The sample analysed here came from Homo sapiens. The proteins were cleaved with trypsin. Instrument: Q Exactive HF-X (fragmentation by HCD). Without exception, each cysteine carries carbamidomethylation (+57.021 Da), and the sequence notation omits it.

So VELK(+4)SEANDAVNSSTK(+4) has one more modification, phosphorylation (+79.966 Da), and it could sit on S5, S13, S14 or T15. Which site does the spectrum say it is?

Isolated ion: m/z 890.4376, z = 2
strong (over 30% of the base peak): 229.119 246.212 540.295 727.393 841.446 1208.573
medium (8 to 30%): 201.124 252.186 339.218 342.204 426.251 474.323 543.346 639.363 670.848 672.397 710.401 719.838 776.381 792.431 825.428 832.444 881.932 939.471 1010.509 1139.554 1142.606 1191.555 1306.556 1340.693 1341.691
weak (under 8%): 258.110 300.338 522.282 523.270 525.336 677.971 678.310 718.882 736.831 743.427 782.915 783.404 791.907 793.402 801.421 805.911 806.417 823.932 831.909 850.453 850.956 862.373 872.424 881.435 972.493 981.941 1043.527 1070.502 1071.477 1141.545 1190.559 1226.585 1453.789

The evidence from y5 at 540.295, y7 at 710.401 and y10 at 1010.509 fits S5 and not S13. The evidence from y5 at 540.295, y7 at 710.401 and y10 at 1010.509 fits S5 and not S14. S5 fits y5 at 540.295, y7 at 710.401 and y10 at 1010.509; the alternative, T15, fails to. The site of modification is S5; the peptide is VELK(+4)S(ph)EANDAVNSSTK(+4).

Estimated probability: 99%
Labelled peaks: 201.124 is a2, 229.119 is b2, 246.212 is LK(+4) internal, 252.186 is y2, 339.218 is y3, 342.204 is b3, 426.251 is y4, 474.323 is b4, 522.282 is y5-H2O, 523.270 is y5-NH3, 540.295 is y5, 543.346 is b5-H3PO4, 639.363 is y6, 670.848 is y13-H3PO4^2+, 710.401 is y7, 719.838 is y13^2+, 727.393 is y14-H3PO4^2+, 743.427 is b7-H3PO4, 776.381 is y14^2+, 791.907 is y15-H3PO4^2+, 825.428 is y8, 841.446 is precursor-H3PO4^2+, 881.435 is precursor-H2O^2+, 881.932 is precursor-NH3^2+, 939.471 is y9, 972.493 is b9-H3PO4, 1010.509 is y10, 1043.527 is b10-H3PO4, 1139.554 is y11, 1142.606 is b11-H3PO4, 1208.573 is y12-H3PO4, 1306.556 is y12, 1340.693 is y13-H3PO4, 1341.691 is y13-H3PO4 isotope, 1453.789 is y14-H3PO4